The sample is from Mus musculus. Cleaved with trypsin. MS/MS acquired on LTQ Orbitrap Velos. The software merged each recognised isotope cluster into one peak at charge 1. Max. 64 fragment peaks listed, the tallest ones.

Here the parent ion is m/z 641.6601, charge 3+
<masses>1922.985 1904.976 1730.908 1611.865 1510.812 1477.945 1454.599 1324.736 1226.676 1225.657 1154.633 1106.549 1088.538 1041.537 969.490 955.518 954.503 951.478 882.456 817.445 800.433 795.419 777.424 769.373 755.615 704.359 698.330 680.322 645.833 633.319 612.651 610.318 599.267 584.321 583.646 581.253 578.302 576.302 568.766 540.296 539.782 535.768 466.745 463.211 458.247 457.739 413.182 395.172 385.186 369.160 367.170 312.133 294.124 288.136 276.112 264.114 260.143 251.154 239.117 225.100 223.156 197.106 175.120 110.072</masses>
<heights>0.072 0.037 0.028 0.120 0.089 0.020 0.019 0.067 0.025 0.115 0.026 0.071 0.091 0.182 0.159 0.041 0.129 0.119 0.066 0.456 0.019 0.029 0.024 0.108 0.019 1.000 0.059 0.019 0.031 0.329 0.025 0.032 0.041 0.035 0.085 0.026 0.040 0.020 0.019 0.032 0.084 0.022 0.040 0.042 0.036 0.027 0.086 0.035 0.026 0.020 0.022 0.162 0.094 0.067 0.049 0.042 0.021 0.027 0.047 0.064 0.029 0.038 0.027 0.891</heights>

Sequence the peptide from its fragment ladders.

Neutral mass 1921.958 Da (precursor m/z 641.6601, 3+).

Series: y; read from: C-terminus; start: water plus a proton (19.018):
y1 175.120: +156.102 = R
y3 463.211: +288.091 = a gap, perhaps C(+71.04) + N
y4 576.302: +113.091 = L/I
y5 633.319: +57.017 = G
y6 704.359: +71.040 = A
y7 817.445: +113.086 = L/I
y8 954.503: +137.058 = H
y9 1041.537: +87.034 = S
y10 1154.633: +113.096 = L/I
y11 1225.657: +71.024 = A
y12 1324.736: +99.079 = V
y13 1510.812: +186.076 = W
y14 1611.865: +101.053 = T
Difference between MH+ and the last y ion: 311.10 = a gap, perhaps C(+71.04) + H

In the b series, reading runs from the N-terminus and begins at a proton (1.007):
b? 312.133: +311.126 = an unread stretch
b? 413.182: +101.049 = T
b? 599.267: +186.085 = W
b? 698.330: +99.063 = V
b? 769.373: +71.043 = A
b? 882.456: +113.083 = L/I
b? 969.490: +87.034 = S
b? 1106.549: +137.059 = H

The steps fix [311.126 Da]TWVALSHLAGL[288.091 Da]R, where a mass stands for residues that they leave open. Read L as L or I.

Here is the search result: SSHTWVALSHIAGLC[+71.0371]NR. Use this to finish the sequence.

SSH weighs 311.123, for the gap of 311.126.
C[+71.0371]N weighs 288.089, for the gap of 288.091.
Calculated mass 1921.958 Da; observed 1921.958 Da.

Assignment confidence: 0.99
Fragment annotation: Imm-H 110.072, y1 175.120, int. SH-CO 197.106, int. HI-CO 223.156, int. SH 225.100, int. HT 239.117, int. HI 251.154, int. TW-CO 260.143, int. TW 288.136, b3-H2O 294.124, b3 312.133, b7 2+ 385.186, b4-H2O 395.172, b4 413.182, int. TWVA 458.247, y3 463.211, y4 576.302, b5-H2O 581.253, y15 3+ 583.646, b5 599.267, b11 2+ 610.318, y16 3+ 612.651, y5 633.319, b12 2+ 645.833, b6-H2O 680.322, b6 698.330, y6 704.359, b7 769.373, y7 817.445, b8 882.456, b9-H2O 951.478, y8 954.503, b9 969.490, y9 1041.537, b10-H2O 1088.538, b10 1106.549, y10 1154.633, y11 1225.657, y12 1324.736, y13 1510.812, y14 1611.865, y15-H2O 1730.908, p 1922.985